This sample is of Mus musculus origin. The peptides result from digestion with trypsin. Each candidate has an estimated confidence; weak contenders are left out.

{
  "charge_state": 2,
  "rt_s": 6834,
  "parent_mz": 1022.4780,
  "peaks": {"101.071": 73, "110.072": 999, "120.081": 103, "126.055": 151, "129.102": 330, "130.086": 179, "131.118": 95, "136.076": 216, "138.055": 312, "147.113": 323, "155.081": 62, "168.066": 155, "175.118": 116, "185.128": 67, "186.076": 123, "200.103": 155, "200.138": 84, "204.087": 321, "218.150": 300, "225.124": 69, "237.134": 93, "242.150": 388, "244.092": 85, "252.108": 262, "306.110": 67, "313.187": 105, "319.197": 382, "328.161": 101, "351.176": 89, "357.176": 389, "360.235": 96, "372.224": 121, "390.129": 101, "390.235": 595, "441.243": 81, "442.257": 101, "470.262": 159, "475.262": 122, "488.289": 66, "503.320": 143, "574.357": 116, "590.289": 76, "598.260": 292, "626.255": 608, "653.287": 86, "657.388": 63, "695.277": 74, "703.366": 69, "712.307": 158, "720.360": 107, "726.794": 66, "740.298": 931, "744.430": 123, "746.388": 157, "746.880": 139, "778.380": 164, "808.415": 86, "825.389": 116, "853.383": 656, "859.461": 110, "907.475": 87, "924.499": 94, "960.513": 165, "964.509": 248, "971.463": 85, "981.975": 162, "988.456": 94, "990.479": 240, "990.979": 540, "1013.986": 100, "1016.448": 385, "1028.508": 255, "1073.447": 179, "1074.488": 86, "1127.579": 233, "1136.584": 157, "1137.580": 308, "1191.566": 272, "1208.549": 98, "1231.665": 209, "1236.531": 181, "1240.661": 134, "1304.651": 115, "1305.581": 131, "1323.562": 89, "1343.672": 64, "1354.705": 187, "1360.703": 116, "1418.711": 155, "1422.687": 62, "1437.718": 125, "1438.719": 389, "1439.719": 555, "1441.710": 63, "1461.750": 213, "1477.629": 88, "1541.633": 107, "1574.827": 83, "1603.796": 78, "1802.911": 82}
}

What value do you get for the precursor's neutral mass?
Mass (neutral) 2042.941 Da, computed as (m/z − 1.00728) × 2.

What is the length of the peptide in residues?
18 residues in total.

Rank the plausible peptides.
- [-17.0265]-QYDVHNLYGYSM[+15.9949]AIATAK - very strong, 99%

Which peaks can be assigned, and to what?
101.071  Q immonium
110.072  H immonium
129.102  y1-H2O
130.086  y1-NH3
136.076  Y immonium
147.113  y1
185.128  int. AI
200.138  y2-H2O
218.150  y2
237.134  int. VH
252.108  int. HN
306.110  int. SM[+15.9949]A
319.197  y3
351.176  int. VHN
372.224  y4-H2O
390.129  b3
390.235  y4
503.320  y5
574.357  y6
598.260  a5
626.255  b5
657.388  y7-CH4SO
712.307  a6
726.794  b12-H2O++
740.298  b6
744.430  y8-CH4SO
778.380  y14++
808.415  y8
825.389  a7
853.383  b7
964.509  y10-CH4SO
988.456  a8
990.479  p-CH4SO++
990.979  p-CH4SO++ isotope
1016.448  b8
1028.508  y10
1127.579  y11-CH4SO
1191.566  y11
1236.531  b10
1240.661  y12-CH4SO
1304.651  y12
1323.562  b11
1354.705  y13-CH4SO
1477.629  b13-CH4SO
1541.633  b13

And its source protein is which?
Sucrase-isomaltase, intestinal (Mgam, A0A571BF69), residues 553 to 570.

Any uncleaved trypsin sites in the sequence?
No missed cleavages.

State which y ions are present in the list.
y1, y2, y3, y4, y5, y6, y8, y10, y11, y12 and y14.

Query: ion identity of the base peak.
m/z 110.072 is due to H immonium, that is, the immonium ion of histidine.